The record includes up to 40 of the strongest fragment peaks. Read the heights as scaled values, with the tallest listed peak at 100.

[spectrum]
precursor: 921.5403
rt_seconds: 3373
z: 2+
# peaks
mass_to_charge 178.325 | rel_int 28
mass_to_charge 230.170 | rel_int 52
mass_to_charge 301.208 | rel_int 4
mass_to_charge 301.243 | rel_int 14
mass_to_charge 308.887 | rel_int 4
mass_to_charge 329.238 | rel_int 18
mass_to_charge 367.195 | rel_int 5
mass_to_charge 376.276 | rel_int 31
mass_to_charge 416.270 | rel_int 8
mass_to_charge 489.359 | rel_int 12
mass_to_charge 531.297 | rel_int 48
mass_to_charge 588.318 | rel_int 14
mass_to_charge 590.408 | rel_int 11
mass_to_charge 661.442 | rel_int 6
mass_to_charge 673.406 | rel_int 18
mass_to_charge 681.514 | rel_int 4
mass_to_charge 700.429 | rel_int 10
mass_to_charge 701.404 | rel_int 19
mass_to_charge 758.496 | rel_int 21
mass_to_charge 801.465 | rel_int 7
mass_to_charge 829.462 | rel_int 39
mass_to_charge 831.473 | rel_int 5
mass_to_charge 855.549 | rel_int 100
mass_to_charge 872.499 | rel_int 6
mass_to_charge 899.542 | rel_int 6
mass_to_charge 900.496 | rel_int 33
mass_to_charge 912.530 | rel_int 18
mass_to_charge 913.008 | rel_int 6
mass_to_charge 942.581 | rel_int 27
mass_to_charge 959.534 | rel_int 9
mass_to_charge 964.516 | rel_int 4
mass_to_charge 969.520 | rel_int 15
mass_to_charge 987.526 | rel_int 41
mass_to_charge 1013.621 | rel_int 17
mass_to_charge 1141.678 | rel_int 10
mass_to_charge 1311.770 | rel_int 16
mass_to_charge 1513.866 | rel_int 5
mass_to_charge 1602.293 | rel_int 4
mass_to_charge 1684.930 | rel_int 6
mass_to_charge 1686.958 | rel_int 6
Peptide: [TMT6plex]-VSDGLQASPPATLK[TMT6plex]
How sure: firm, 99%
Also possible: none found
Chemical formula: C76[13C]8H142N18[15N]2O25
Calculated monoisotopic mass: 1841.0664 Da
Explained intensity: 87%
Bond coverage: 13 of 13
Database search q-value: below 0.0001
Species: Homo sapiens
Order taken from the database: none
Matched peaks:
* 230.170 = intact tag
* 301.243 = a1
* 329.238 = b1
* 367.195 = int PPAT
* 376.276 = y1
* 416.270 = b2
* 489.359 = y2
* 531.297 = b3
* 588.318 = b4
* 590.408 = y3
* 661.442 = y4
* 673.406 = a5
* 701.404 = b5
* 758.496 = y5
* 801.465 = a6
* 829.462 = b6
* 855.549 = y6
* 872.499 = a7
* 900.496 = b7
* 912.530 = parent-H2O++
* 942.581 = y7
* 959.534 = a8
* 969.520 = b8-H2O
* 987.526 = b8
* 1013.621 = y8
* 1141.678 = y9
* 1311.770 = y11

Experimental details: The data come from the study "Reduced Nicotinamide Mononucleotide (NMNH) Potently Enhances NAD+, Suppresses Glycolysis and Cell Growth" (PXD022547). Biological source: Homo sapiens. Sample details: material: cultured cells. The sample was digested using trypsin. Spectra from Orbitrap Fusion Lumos, fragmentation method HCD.